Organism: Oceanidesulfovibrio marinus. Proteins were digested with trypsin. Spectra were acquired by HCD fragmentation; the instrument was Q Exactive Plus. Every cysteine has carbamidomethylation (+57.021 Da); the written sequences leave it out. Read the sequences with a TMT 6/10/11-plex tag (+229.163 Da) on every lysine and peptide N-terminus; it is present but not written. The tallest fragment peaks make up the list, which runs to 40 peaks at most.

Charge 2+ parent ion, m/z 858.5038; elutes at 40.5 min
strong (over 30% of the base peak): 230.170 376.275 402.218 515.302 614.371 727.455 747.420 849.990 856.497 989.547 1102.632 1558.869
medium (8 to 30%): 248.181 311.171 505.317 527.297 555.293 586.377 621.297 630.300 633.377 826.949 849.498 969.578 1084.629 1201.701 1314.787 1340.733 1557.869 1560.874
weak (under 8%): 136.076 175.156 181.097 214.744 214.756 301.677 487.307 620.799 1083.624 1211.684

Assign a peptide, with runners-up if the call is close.
1. GDIVIELNQEK (firm)

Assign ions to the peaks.
402.22,b2
230.17,intact tag
614.37,b4
376.28,y1
849.99,precursor-NH3^2
515.30,b3
727.46,b5
856.50,b6
1102.63,y7
989.55,y6
747.42,y4
1201.70,y8
505.32,y2
849.50,precursor-H2O^2
1314.79,y9
969.58,b7
633.38,y3
1340.73,b10
1084.63,y7-H2O
586.38,a4
487.31,a3
1083.62,b8
1211.68,b9